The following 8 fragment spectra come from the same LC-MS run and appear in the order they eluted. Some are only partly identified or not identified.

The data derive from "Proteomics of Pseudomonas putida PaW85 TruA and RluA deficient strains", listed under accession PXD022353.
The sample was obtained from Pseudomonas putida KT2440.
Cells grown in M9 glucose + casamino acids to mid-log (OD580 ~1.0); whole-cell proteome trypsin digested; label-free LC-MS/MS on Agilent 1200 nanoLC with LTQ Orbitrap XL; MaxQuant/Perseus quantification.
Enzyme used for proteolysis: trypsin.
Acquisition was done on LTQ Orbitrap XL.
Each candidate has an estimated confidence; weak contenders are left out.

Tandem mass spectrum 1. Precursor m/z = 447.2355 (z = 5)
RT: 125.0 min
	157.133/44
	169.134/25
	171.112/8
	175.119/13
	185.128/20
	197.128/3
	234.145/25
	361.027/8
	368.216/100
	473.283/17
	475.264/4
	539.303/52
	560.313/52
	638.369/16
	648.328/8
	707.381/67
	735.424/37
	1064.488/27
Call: VADTVKYDGDYVAVPVNIHR at M+1
P(correct): 90%
Mods: none
Matched intensity: 53%
Annotated peaks:
169.134 int. VP-CO
171.112 b2
175.119 y1
197.128 int. VP
368.216 y6++
539.303 y4
638.369 y5
735.424 y6
1064.488 b10

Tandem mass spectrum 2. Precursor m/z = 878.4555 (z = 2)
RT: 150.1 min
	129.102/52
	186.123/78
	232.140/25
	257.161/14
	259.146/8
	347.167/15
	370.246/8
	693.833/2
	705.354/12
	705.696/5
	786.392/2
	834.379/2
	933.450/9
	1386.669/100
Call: IAGKPENIVENMIN[+0.9840]GR
P(correct): 90%
Mods: deamidation on N14
Matched intensity: 77%
Annotated peaks:
186.123 int. GK
232.140 y2
257.161 int. AGK
347.167 y3
370.246 b4
693.833 y12++
786.392 y14++
834.379 y7
933.450 y8
1386.669 y12

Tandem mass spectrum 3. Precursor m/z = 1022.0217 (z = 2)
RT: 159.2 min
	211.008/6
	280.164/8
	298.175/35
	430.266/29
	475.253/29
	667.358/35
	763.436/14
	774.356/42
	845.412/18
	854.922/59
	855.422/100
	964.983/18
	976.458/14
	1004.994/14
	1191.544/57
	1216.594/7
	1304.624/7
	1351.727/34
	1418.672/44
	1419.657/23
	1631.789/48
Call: LPSIGGVNLSQMGNAQGAAEK at M+1
P(correct): 90%
Mods: none
Matched intensity: 43%
Annotated peaks:
280.164 b3-H2O
298.175 b3
475.253 y5
845.412 y9
964.983 y20++
976.458 y10
1191.544 y12
1304.624 y13
1418.672 y14
1631.789 y17

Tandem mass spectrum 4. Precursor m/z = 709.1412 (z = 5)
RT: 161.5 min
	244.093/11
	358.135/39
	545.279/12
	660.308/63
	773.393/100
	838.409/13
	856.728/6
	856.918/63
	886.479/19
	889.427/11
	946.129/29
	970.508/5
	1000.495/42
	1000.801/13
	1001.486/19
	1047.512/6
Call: AINDQYGIVN[+0.9840]GHVETVHSFTNDQNLIDNFHK at M+1
P(correct): 30%
Lower-ranked matches: AINDQYGIVNGHVETVHSFTNDQN[+0.9840]LIDNFHK at M+1 - 10%; AIN[+0.9840]DQYGIVNGHVETVHSFTNDQNLIDNFHK at M+1 - 5%; AINDQYGIVNGHVETVHSFTN[+0.9840]DQNLIDNFHK at M+1 - 5%
Annotated peaks (best match):
244.093 int. DQ
358.135 int. NDQ
545.279 y4
660.308 y5
773.393 y6
886.479 y7
889.427 y23+++
946.129 y25+++
1000.495 y26+++

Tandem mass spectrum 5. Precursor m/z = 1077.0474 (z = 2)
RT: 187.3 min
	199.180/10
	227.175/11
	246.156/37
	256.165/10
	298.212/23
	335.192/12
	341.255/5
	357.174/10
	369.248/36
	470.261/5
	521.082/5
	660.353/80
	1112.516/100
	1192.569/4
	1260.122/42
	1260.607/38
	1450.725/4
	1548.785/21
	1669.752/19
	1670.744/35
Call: LLAAIGYQESMWQPEVTSK at M+2
P(correct): 90%
Mods: none
Matched intensity: 49%
Annotated peaks:
199.180 a2
227.175 b2
256.165 int. LAA
298.212 b3
335.192 y3
341.255 a4
369.248 b4
660.353 y6
1192.569 y10
1669.752 y14
1670.744 y14 iso1

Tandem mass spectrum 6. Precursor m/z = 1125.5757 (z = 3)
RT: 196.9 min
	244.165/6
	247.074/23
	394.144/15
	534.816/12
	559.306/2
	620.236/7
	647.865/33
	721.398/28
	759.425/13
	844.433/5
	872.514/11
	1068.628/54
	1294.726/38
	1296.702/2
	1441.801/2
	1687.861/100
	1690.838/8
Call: unknown

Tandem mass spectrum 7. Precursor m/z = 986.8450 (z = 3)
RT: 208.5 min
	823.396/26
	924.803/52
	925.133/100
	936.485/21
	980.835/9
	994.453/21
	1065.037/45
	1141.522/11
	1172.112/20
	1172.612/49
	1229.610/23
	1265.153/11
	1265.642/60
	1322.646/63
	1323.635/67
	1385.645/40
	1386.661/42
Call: LAKDADTIYLATDLDREGEAIAWHLR at M+2
P(correct): 60%
Annotated peaks:
924.803 y24+++
925.133 y24+++ iso1
1065.037 y18++
1172.112 y20++
1172.612 y20++ iso1
1229.610 y21++
1265.153 y22++
1322.646 y23++

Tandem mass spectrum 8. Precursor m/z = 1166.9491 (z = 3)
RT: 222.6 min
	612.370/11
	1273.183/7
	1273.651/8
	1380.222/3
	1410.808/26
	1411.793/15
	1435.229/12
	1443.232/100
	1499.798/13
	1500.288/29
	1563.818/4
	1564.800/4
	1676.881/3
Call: VTGLQLPNEPVNAFEREWTLGVRPAYPAMLK at M+2
P(correct): 60%
Annotated peaks:
612.370 b6
1273.183 y22++
1443.232 y25++
1499.798 y26++
1500.288 y26++ iso1
1563.818 y27++